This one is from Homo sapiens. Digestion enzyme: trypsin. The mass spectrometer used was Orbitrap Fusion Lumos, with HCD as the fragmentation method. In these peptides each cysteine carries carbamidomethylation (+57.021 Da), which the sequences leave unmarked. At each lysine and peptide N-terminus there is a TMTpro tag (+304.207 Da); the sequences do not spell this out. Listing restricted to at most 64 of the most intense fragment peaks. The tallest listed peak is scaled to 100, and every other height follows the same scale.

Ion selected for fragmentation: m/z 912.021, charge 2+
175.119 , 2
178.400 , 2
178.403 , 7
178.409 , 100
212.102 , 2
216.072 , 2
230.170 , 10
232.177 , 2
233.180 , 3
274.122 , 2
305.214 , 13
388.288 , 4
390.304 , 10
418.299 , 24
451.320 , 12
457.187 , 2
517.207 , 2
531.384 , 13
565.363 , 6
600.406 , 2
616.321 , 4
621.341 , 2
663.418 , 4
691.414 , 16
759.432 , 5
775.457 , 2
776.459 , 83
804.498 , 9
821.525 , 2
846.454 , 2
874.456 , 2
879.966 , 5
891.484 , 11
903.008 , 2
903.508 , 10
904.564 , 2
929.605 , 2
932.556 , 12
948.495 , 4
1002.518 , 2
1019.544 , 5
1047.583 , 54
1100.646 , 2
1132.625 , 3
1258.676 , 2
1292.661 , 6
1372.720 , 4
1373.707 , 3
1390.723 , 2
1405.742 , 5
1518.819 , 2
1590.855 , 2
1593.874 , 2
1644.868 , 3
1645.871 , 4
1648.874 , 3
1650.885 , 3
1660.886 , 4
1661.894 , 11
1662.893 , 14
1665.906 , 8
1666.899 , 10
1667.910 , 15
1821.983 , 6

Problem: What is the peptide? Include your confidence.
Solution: LLCLQDPNNK [99%]

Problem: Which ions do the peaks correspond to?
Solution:
212.102,internal-PN
274.122,internal-LC
305.214,intact tag
390.304,a1
418.299,b1
451.320,y1
517.207,internal-CLQD
531.384,b2
565.363,y2
663.418,a3
691.414,b3
759.432,y4-17
776.459,y4
804.498,b4
874.456,y5-17
891.484,y5
903.008,parent-18(2+)
903.508,parent-17(2+)
904.564,a5
932.556,b5
1002.518,y6-17
1019.544,y6
1047.583,b6
1132.625,y7
1258.676,b8
1292.661,y8
1372.720,b9
1405.742,y9

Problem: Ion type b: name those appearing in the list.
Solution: b1, b2, b3, b4, b5, b6, b8 and b9.